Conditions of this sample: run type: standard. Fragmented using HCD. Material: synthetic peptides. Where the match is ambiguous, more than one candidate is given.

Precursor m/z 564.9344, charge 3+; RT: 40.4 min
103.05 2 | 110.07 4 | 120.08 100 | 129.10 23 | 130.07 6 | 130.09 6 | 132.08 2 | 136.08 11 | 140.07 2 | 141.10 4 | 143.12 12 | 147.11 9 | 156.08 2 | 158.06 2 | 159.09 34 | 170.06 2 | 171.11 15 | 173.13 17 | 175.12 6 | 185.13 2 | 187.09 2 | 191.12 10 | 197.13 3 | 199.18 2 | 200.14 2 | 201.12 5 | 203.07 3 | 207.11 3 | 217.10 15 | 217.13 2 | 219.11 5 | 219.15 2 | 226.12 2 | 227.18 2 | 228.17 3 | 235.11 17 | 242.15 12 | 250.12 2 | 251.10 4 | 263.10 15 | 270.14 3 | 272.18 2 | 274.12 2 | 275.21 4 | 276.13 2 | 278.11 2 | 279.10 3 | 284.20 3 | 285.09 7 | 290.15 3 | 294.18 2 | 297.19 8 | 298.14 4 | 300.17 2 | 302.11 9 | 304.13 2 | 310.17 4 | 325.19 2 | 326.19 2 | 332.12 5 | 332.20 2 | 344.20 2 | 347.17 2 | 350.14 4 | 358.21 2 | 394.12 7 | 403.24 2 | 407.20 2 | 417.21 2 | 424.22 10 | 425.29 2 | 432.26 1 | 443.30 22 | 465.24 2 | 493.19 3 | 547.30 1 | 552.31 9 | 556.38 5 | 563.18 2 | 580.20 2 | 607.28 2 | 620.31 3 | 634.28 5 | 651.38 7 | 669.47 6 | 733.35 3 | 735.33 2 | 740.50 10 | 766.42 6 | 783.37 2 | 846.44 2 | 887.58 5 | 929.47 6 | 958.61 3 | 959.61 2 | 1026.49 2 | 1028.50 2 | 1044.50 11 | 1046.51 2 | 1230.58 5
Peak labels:
mz,ion
147.11,y(1)+
310.17,y(2)+
424.22,y(3)+
552.31,y(4)+
651.38,y(5)+
326.19,y(5)++
766.42,y(6)+
929.47,y(7)+
465.24,y(7)++
1044.50,y(8)+
1230.58,y(9)+
263.10,b(2)+
350.14,b(3)+
129.10,y(1)-H2O+
130.09,y(1)-NH3+
407.20,y(3)-NH3+
1026.49,y(8)-H2O+
607.28,y(9)-NH3++
332.12,b(3)-H2O+
235.11,a(2)+
173.13,int. SL-CO
201.12,int. SL
203.07,int. DS
228.17,int. VK
250.12,int. NY-CO
251.10,int. DY-CO
274.12,int. WD-CO
278.11,int. NY
279.10,int. DY
302.11,int. WD
394.12,int. DYD
493.19,int. DYDV
580.20,int. WDYD
120.08,F immonium
136.08,Y immonium
159.09,W immonium
Match: FDSLWDYDVKNYK [99%]
Molecular formula: C80H109N17O24 | Monoisotopic mass: 1691.7831 Da | Precursor neutral mass: 1691.781 Da | Order not shown by the fragments: F1-D2